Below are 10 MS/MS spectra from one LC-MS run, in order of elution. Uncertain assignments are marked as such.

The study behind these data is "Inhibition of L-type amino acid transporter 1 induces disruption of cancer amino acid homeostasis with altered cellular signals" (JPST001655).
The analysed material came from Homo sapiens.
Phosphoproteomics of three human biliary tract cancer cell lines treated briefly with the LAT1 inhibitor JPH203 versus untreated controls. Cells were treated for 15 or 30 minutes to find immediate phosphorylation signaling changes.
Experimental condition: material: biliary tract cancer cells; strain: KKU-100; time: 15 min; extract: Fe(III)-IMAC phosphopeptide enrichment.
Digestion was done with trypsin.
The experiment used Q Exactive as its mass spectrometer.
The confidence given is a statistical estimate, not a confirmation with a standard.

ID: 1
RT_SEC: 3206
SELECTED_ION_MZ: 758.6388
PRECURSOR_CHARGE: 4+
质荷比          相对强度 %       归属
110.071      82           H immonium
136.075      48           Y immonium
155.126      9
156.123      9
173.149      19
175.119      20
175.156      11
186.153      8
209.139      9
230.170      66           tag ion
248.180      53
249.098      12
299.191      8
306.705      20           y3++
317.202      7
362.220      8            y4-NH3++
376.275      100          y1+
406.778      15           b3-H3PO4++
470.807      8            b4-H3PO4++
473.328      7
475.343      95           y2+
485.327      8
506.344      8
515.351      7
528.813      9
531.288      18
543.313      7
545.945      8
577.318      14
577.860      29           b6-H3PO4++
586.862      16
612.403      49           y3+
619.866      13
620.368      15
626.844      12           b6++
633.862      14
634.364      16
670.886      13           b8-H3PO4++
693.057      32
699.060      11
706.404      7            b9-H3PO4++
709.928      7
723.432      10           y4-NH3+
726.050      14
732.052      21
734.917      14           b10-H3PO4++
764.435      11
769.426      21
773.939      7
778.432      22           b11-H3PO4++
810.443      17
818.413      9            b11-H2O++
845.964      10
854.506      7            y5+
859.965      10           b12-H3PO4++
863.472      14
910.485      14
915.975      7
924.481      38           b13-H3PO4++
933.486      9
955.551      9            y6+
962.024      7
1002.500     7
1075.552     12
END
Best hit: [+229.1629]-RK[+229.1629]S[+79.9663]QVN[+0.9840]GEAGSYEMTNQHVK[+229.1629] 90%
Explained intensity: 55% | Protein match: CTD small phosphatase-like protein 2 (CTDSPL2, Q05D32) | Measured neutral mass: 3030.526 Da

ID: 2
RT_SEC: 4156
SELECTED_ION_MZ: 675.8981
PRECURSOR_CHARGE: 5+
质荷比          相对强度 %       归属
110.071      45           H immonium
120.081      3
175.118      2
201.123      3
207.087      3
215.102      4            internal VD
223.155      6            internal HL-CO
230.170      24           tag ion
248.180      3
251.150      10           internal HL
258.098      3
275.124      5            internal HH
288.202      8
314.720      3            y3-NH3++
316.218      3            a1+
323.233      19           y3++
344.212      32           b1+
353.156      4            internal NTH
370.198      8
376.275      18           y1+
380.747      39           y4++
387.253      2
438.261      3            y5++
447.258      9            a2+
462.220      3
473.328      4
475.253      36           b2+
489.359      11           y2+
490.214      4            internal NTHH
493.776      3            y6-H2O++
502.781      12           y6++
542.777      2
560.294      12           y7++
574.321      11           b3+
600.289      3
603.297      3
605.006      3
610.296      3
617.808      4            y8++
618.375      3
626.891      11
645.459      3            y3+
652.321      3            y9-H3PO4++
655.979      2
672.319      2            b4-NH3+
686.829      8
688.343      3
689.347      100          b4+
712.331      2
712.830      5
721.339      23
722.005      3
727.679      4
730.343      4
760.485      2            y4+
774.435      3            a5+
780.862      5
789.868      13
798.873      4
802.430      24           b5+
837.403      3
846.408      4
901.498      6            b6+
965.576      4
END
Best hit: [+229.1629]-NMVDLVNTHHLHS[+79.9663]S[+79.9663]S[+79.9663]DDEDDRLK[+229.1629] 45%; or [+229.1629]-NMVDLVNT[+79.9663]HHLHSS[+79.9663]S[+79.9663]DDEDDRLK[+229.1629] 25%; or [+229.1629]-NMVDLVNT[+79.9663]HHLHS[+79.9663]SS[+79.9663]DDEDDRLK[+229.1629] 20%; or [+229.1629]-NMVDLVNT[+79.9663]HHLHS[+79.9663]S[+79.9663]SDDEDDRLK[+229.1629] 5%
Protein match: Serine/threonine-protein phosphatase 6 regulatory subunit 1 (PPP6R1, Q9UPN7) | Measured neutral mass: 3374.454 Da

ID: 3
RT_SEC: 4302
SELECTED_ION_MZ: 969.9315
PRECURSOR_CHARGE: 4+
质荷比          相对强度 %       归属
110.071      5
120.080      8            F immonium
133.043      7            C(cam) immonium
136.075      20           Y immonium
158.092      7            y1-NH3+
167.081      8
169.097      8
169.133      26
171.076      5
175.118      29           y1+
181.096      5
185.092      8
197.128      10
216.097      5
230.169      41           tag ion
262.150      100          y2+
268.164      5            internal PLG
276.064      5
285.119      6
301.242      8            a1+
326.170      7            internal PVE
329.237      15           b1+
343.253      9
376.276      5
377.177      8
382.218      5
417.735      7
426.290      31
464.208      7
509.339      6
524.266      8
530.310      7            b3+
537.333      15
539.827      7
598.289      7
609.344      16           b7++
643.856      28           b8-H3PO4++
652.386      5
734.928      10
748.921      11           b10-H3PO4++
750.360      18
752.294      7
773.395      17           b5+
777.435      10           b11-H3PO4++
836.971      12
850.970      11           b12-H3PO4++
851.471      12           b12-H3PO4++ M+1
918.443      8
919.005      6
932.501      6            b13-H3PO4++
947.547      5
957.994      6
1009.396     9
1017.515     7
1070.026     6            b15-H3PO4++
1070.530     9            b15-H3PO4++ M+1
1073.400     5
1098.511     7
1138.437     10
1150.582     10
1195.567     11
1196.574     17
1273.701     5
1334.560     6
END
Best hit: [+229.1629]-VSNQDSK[+229.1629]S[+79.9663]PLGFYC[+57.0215]DQNPVESSM[+15.9949]C[+57.0215]QSNSR at M+1 85%; or something else 15%
Explained intensity: 51% | Protein match: Nuclear receptor coactivator 3 (NCOA3, Q9Y6Q9) | Measured neutral mass: 3875.697 Da (M+1 peak)

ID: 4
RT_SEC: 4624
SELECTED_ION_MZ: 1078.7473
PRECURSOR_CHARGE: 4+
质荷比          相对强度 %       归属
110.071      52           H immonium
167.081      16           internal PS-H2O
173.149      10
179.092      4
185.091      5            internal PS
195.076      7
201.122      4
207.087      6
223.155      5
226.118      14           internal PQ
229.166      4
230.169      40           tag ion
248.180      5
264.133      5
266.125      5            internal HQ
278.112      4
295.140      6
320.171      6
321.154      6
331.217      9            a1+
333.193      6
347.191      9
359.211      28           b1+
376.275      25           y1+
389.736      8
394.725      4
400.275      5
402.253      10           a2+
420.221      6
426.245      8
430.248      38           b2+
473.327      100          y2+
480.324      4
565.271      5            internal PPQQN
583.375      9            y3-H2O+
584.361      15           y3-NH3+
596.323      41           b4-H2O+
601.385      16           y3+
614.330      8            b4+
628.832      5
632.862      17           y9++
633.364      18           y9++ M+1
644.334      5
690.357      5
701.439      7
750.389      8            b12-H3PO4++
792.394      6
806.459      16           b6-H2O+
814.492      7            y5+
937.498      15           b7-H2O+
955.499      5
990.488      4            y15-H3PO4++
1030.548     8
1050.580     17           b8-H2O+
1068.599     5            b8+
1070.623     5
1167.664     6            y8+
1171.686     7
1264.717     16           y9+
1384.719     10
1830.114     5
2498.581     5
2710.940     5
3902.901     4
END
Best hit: [+229.1629]-EAPSPLMIHS[+79.9663]PQM[+15.9949]SQFQS[+79.9663]LTHQS[+79.9663]PPQQNVQPK[+229.1629] 15%; or [+229.1629]-EAPS[+79.9663]PLMIHSPQM[+15.9949]SQFQS[+79.9663]LTHQS[+79.9663]PPQQNVQPK[+229.1629] 15%; or [+229.1629]-EAPSPLMIHS[+79.9663]PQM[+15.9949]SQFQSLT[+79.9663]HQS[+79.9663]PPQQNVQPK[+229.1629] 15%; or [+229.1629]-EAPS[+79.9663]PLMIHSPQM[+15.9949]SQFQSLT[+79.9663]HQS[+79.9663]PPQQNVQPK[+229.1629] 10%; or something else 45%
Measured neutral mass: 4310.960 Da

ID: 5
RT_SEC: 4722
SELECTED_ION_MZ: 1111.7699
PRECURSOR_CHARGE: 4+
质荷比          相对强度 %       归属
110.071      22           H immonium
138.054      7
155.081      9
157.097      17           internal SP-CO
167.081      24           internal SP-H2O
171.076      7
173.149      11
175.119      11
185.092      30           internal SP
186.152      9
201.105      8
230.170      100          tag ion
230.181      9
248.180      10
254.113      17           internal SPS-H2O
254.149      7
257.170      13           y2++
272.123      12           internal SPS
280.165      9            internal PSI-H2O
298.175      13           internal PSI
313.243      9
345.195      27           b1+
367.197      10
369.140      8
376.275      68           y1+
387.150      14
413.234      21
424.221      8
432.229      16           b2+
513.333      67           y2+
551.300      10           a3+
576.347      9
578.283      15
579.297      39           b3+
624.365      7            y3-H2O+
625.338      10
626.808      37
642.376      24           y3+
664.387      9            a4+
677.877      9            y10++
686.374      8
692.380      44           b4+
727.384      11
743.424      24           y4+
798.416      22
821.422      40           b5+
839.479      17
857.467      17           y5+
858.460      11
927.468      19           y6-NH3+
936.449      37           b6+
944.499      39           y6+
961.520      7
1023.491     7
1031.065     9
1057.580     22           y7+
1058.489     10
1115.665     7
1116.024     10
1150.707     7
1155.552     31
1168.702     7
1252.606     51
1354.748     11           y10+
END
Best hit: [+229.1629]-DSFIEN[+0.9840]S[+79.9663]S[+79.9663]SNC[+57.0215]TSGSSK[+229.1629]PNSPSISPSILSNTEHK[+229.1629] 20%; or [+229.1629]-DSFIENS[+79.9663]SSNC[+57.0215]TSGSSK[+229.1629]PNS[+79.9663]PSISPSILSNTEHK[+229.1629] at M+1 10%; or [+229.1629]-DSFIENS[+79.9663]SSNC[+57.0215]TSGSSK[+229.1629]PNSPSIS[+79.9663]PSILSNTEHK[+229.1629] at M+1 10%; or something else 60%
Measured neutral mass: 4443.050 Da

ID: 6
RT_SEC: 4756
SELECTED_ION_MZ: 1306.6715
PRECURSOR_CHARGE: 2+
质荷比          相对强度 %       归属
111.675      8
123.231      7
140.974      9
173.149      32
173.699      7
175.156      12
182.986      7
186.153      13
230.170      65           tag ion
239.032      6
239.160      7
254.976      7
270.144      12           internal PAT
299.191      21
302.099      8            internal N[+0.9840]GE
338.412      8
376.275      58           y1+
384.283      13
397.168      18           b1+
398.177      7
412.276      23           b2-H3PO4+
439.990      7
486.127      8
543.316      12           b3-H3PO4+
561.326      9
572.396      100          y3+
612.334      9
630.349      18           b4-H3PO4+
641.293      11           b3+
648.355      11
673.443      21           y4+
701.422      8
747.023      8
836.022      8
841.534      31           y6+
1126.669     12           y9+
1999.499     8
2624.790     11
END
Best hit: [+229.1629]-S[+79.9663]LMSVSGAETVN[+0.9840]GEVPATPVK[+229.1629] 70%; or [+229.1629]-S[+79.9663]LMSVSGAETVNGEVPATPVK[+229.1629] at M+1 20%
Protein match: RELT-like protein 1 (RELL1, Q8IUW5) | Measured neutral mass: 2611.328 Da

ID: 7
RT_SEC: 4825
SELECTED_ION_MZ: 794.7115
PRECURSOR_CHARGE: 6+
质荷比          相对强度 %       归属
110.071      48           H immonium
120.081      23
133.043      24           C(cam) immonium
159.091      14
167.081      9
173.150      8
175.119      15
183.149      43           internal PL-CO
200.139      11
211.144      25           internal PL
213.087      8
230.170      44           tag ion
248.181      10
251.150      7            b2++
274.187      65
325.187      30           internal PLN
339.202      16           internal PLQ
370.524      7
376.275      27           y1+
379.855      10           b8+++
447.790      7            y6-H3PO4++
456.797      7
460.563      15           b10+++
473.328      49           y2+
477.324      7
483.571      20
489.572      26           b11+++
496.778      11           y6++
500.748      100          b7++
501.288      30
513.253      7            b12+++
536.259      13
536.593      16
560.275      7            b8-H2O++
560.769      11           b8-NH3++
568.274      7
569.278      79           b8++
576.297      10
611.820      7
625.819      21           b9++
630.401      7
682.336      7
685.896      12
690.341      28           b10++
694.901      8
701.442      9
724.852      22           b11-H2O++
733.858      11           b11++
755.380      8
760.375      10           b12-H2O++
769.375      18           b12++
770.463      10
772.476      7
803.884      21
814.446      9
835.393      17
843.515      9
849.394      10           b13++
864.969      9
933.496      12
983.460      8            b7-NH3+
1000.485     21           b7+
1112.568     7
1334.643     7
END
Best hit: [+229.1629]-DREGPTDHLESAC[+57.0215]PLNLPLQNNHTAADMYLS[+79.9663]PVRS[+79.9663]PK[+229.1629] at M+1 35%; or [+229.1629]-DREGPTDHLESAC[+57.0215]PLNLPLQNNHT[+79.9663]AADMYLSPVRS[+79.9663]PK[+229.1629] at M+1 15%; or [+229.1629]-DREGPTDHLESAC[+57.0215]PLNLPLQNN[+0.9840]HT[+79.9663]AADMYLSPVRS[+79.9663]PK[+229.1629] 10%; or [+229.1629]-DREGPTDHLESAC[+57.0215]PLNLPLQN[+0.9840]NHT[+79.9663]AADMYLSPVRS[+79.9663]PK[+229.1629] 10%; or something else 30%
Measured neutral mass: 4762.225 Da (M+1 peak)

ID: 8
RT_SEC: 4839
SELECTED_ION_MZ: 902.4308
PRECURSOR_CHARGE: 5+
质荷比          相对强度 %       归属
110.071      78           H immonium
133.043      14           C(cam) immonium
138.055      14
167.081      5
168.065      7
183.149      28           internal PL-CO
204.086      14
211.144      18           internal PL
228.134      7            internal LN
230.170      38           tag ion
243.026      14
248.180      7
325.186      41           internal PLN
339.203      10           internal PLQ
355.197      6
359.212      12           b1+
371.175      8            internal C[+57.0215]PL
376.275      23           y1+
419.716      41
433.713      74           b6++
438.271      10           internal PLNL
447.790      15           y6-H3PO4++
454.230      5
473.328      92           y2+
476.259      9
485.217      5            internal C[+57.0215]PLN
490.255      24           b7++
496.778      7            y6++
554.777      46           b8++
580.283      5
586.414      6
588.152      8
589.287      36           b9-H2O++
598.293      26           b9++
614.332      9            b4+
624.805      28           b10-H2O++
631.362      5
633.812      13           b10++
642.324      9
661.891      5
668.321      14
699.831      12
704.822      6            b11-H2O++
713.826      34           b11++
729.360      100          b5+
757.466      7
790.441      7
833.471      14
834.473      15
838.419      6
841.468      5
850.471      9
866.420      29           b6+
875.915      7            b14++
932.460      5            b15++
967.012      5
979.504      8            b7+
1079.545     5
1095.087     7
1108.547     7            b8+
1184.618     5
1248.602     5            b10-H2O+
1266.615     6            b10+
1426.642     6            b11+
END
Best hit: [+229.1629]-EGPTDHLESAC[+57.0215]PLNLPLQNNHTAADM[+15.9949]YLS[+79.9663]PVRS[+79.9663]PK[+229.1629] at M+1 50%; or [+229.1629]-EGPTDHLESAC[+57.0215]PLNLPLQNNHTAADM[+15.9949]Y[+79.9663]LSPVRS[+79.9663]PK[+229.1629] at M+1 15%; or [+229.1629]-EGPTDHLESAC[+57.0215]PLNLPLQNN[+0.9840]HTAADM[+15.9949]YLS[+79.9663]PVRS[+79.9663]PK[+229.1629] 10%; or [+229.1629]-EGPTDHLESAC[+57.0215]PLNLPLQN[+0.9840]NHTAADM[+15.9949]YLS[+79.9663]PVRS[+79.9663]PK[+229.1629] 10%; or something else 15%
Measured neutral mass: 4507.118 Da (M+1 peak)

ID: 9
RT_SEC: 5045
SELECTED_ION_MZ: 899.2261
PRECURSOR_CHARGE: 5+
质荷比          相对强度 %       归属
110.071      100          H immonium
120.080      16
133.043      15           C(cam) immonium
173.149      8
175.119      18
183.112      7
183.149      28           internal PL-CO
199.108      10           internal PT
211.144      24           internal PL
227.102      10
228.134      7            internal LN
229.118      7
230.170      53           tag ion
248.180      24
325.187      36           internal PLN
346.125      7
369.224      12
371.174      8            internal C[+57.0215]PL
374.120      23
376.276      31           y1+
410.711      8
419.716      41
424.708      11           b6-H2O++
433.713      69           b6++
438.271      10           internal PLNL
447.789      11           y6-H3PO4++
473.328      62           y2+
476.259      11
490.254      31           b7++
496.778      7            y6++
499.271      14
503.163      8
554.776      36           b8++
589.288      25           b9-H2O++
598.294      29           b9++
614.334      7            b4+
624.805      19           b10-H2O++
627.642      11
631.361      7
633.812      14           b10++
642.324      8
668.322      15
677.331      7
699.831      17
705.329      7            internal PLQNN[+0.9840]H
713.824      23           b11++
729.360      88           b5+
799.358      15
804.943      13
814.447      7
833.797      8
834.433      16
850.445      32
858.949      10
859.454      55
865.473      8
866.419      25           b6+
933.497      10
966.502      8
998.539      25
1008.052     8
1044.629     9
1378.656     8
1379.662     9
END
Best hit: [+229.1629]-EGPTDHLESAC[+57.0215]PLNLPLQNN[+0.9840]HTAADMYLS[+79.9663]PVRS[+79.9663]PK[+229.1629] 20%; or [+229.1629]-EGPTDHLESAC[+57.0215]PLNLPLQN[+0.9840]NHTAADMYLS[+79.9663]PVRS[+79.9663]PK[+229.1629] 20%; or [+229.1629]-EGPTDHLESAC[+57.0215]PLNLPLQNNHTAADMYLS[+79.9663]PVRS[+79.9663]PK[+229.1629] at M+1 20%; or [+229.1629]-EGPTDHLESAC[+57.0215]PLN[+0.9840]LPLQNNHTAADMYLS[+79.9663]PVRS[+79.9663]PK[+229.1629] 15%; or something else 25%
Measured neutral mass: 4491.094 Da

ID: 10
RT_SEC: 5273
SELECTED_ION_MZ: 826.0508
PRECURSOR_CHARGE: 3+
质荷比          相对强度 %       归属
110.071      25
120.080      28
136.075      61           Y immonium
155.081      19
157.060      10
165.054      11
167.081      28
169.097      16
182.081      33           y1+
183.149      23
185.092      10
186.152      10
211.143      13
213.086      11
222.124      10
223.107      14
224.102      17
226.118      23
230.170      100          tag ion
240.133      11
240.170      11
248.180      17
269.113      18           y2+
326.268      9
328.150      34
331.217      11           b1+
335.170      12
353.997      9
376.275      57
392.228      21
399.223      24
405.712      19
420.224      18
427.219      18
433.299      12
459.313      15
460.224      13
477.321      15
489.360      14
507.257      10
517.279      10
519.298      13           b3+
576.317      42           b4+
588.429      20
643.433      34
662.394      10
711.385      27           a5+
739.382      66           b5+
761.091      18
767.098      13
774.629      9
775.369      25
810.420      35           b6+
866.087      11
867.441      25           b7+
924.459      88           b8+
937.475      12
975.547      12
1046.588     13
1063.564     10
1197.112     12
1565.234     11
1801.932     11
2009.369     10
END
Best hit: [+229.1629]-TTSGYAGGLSSAYGGLTS[+79.9663]PGLSY 40%; or [+229.1629]-TTSGYAGGLS[+79.9663]SAYGGLTSPGLSY 25%; or [+229.1629]-TTSGYAGGLSS[+79.9663]AYGGLTSPGLSY 10%; or [+229.1629]-TTSGYAGGLSSAYGGLT[+79.9663]SPGLSY 5%; or something else 20%
Protein match: Keratin, type II cytoskeletal 8 (KRT8, P05787) | Measured neutral mass: 2475.131 Da